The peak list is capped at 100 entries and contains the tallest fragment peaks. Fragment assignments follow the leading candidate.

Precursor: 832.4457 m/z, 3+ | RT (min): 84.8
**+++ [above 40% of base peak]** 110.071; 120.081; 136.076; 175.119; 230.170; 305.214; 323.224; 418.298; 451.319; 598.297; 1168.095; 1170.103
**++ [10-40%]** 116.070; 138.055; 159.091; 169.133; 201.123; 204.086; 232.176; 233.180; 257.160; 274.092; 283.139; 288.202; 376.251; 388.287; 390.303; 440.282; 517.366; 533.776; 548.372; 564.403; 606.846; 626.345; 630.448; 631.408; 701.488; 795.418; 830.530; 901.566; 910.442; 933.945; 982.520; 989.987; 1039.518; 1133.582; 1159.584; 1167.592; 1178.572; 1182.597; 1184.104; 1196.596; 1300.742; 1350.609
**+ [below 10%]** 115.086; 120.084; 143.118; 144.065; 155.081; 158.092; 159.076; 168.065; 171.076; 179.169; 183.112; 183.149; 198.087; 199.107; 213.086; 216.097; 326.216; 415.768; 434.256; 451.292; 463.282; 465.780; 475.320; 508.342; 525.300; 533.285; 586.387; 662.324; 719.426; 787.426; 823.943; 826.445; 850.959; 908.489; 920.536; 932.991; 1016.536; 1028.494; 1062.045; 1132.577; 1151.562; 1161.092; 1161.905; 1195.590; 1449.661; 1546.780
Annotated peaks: 175.12 = y1 | 533.29 = y4 | 795.42 = y6 | 910.44 = y7 | 533.78 = y8^2+ | 1195.59 = y9 | 598.30 = y9^2+ | 989.99 = y17^2+ | 1039.52 = y18^2+ | 418.30 = b1 | 517.37 = b2 | 630.45 = b3 | 701.49 = b4 | 830.53 = b5 | 901.57 = b6 | 1300.74 = b10 | 850.96 = b13^2+ | 1062.05 = b16^2+ | 158.09 = y1-NH3 | 257.16 = y2-NH3 | 1350.61 = y11-NH3 | 390.30 = a1 | 826.45 = parent-H2O^3+ | 136.08 = immonium Y | 305.21 = tag ion | 1196.60 = y9 iso1
Candidate sequences:
#1 (tmtpro)-LVLAEAQVGDERDYVC(cam)VVR (confident, 99%)
Modified residues: a TMTpro tag on the N-terminus and carbamidomethylation on C16; Error: -0.9 ppm; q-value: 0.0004; Organism: Homo sapiens; Observed mass: 2494.315 Da

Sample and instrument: Biological source: Homo sapiens. The sample was digested using trypsin. Instrument used: Orbitrap Exploris 480. Fragmentation used: HCD.